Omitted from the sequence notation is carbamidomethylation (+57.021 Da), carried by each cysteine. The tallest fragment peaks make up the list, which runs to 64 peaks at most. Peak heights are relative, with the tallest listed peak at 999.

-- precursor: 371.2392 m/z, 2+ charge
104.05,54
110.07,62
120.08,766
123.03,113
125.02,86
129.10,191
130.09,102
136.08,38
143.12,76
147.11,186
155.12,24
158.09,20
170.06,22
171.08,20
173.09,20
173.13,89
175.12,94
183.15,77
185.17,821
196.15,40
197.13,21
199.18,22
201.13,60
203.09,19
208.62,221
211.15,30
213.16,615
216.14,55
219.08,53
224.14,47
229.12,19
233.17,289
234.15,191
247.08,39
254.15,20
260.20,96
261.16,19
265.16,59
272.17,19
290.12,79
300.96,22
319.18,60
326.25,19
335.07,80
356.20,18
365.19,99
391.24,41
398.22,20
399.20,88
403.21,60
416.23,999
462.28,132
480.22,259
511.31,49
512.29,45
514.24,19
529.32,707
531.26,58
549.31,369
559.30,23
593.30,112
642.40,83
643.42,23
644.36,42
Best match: VILPGSR, 0.60; VIPIGSR, 0.15
Observed mass: 740.464 Da
Ion assignments for the leading candidate: 158.09 -> y1-NH3; 175.12 -> y1; 183.15 -> LP-CO internal; 185.17 -> a2; 208.62 -> y4(2+); 211.15 -> LP internal; 213.16 -> b2; 265.16 -> y5(2+); 319.18 -> y3; 326.25 -> b3; 398.22 -> y4-H2O; 399.20 -> y4-NH3; 416.23 -> y4; 511.31 -> y5-H2O; 512.29 -> y5-NH3; 529.32 -> y5; 642.40 -> y6

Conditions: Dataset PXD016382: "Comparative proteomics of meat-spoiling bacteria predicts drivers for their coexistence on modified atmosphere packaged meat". The enzyme used for digestion was trypsin. Instrument = Q Exactive HF-X; fragmentation = HCD.